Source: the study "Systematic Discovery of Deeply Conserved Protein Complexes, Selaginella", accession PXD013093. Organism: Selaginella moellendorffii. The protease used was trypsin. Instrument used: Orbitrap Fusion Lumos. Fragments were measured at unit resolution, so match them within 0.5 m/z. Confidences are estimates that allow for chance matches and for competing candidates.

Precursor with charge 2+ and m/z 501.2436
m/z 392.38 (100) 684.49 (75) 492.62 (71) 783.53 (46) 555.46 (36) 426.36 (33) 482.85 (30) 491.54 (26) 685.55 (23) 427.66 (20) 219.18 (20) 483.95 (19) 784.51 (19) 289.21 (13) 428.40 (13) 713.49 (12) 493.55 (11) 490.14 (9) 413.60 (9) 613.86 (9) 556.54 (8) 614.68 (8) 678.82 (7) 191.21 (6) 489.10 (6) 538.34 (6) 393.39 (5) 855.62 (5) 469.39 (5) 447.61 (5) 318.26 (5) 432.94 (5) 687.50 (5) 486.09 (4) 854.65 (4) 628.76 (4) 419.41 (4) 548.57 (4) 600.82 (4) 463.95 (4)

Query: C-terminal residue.
Residue: arginine (R).

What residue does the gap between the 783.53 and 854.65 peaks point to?
The separation is 71.12, consistent with alanine (A) at residue mass 71.04.

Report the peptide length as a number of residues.
Its length is 8 residues.

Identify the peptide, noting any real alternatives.
FAVEEHNR [near certain]

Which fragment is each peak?
289.21 y2 | 426.36 y3 | 555.46 y4 | 684.49 y5 | 783.53 y6 | 392.38 y6^2+ | 854.65 y7 | 219.18 b2 | 318.26 b3 | 713.49 b6 | 538.34 y4-17 | 191.21 a2 | 492.62 parent-18^2+ | 556.54 y4 M+1 | 685.55 y5 M+1 | 784.51 y6 M+1

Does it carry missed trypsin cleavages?
None.

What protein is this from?
Cysteine proteinase inhibitor (SELMODRAFT_418098, D8S4N5), residues 25 to 32 (shared; other genes: 1).

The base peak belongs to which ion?
Ion y6^2+ is the peak at m/z 392.38: the last 6 residues (VEEHNR), charge 2+.